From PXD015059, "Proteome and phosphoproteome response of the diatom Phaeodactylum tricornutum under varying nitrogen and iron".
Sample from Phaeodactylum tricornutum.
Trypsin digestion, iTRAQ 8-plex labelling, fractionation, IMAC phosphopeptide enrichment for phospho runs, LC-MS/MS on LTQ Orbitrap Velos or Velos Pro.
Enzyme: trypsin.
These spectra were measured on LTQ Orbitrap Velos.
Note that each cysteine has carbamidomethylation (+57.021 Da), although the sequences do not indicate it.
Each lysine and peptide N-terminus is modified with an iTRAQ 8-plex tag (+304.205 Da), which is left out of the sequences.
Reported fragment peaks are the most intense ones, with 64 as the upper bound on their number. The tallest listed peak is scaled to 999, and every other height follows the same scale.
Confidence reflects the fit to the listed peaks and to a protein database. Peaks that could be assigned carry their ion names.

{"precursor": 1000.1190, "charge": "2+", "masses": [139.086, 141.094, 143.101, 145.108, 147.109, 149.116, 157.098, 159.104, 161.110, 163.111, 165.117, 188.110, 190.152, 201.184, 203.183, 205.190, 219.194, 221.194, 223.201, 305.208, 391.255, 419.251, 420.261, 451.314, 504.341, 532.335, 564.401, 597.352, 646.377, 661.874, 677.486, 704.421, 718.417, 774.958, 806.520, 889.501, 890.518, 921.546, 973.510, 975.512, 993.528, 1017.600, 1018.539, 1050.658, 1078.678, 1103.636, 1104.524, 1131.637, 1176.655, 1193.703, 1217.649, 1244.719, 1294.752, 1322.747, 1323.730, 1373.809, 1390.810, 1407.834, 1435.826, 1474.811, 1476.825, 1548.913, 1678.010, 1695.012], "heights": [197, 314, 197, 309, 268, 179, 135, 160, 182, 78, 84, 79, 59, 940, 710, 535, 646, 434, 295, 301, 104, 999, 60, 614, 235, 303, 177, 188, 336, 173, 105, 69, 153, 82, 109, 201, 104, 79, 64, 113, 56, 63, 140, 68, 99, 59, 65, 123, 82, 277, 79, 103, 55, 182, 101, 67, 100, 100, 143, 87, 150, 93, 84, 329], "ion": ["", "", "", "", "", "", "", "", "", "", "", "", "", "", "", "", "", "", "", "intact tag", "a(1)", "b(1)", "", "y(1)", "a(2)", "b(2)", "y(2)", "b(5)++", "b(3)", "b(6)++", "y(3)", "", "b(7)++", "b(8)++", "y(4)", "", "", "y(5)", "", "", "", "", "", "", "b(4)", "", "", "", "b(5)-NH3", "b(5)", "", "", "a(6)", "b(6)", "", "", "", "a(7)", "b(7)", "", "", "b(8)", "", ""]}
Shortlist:
  NLNKDELLK: 99%
PTMs: only the fixed ones; Chemical formula: C68[13C]21H155N22[15N]3O25; Calculated monoisotopic mass: 1998.2242 Da; Error: -0.4 ppm; Explained intensity: 38%; Bond coverage: 8 of 8; Precursor neutral mass: 1998.223 Da